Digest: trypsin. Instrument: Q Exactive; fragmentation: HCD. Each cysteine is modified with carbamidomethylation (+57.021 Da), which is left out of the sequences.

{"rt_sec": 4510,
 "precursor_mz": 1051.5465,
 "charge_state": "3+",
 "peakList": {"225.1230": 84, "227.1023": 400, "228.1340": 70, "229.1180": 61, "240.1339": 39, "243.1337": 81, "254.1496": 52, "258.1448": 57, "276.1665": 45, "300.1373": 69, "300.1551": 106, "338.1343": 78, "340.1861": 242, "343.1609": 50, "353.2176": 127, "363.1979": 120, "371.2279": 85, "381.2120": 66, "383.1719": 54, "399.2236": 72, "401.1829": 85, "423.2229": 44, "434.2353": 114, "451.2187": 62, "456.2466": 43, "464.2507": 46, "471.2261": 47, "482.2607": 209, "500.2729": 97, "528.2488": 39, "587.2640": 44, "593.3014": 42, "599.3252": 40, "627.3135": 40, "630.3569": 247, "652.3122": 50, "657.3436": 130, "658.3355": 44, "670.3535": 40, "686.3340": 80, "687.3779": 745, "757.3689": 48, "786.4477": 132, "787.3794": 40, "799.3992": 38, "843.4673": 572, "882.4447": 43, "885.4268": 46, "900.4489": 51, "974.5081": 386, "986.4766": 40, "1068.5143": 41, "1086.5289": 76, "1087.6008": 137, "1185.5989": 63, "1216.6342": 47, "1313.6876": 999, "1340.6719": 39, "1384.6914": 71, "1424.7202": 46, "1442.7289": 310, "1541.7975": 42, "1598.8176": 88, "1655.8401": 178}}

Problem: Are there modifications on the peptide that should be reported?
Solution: Negative.

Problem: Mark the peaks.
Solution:
1313.6876 y13
687.3779 y7
843.4673 y9
227.1023 int EP
974.5081 y10
1442.7289 y14
630.3569 y6
340.1861 int PEI
482.2607 b5-H2O
1655.8401 y17
1087.6008 y11
786.4477 y8
657.3436 y13(2+)
353.2176 int VGPV
363.1979 y3
434.2353 y4
300.1551 b3
500.2729 b5
1598.8176 y16
401.1829 int TPMA
371.2279 a4
225.1230 b2-H2O
243.1337 b2
686.3340 int PMATWV
1086.5289 b10
399.2236 b4
1384.6914 b14
228.1340 int VAG
300.1373 int PMA
381.2120 b4-H2O
1185.5989 b11
229.1180 int VE
258.1448 int GVT
254.1496 int VGP
900.4489 b9
343.1609 int GGVE
1216.6342 y12
471.2261 int PEIM
1424.7202 y14-H2O
276.1665 y2
587.2640 int PMATW
456.2466 int PVAST
882.4447 b9-H2O
1541.7975 y15
1068.5143 b10-H2O
670.3535 y7-NH3
627.3135 int PEIMGV
528.2488 int PEIMG
240.1339 int GVT-H2O
799.3992 b8

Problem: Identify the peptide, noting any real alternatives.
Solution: ELGVTPMATWVAGALGGVEPEIMGVGPVASTR (0.99)

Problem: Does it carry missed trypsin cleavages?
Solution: None were missed.

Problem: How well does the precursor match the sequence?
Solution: Error in ppm: +4.1 (calculated m/z 1051.5421).

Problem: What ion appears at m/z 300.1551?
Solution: m/z 300.1551: b3, the first 3 residues (ELG), charge 1+.

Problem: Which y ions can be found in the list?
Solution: y2, y3, y4, y6, y7, y8, y9, y10, y11, y12, y13, y14, y15, y16 and y17.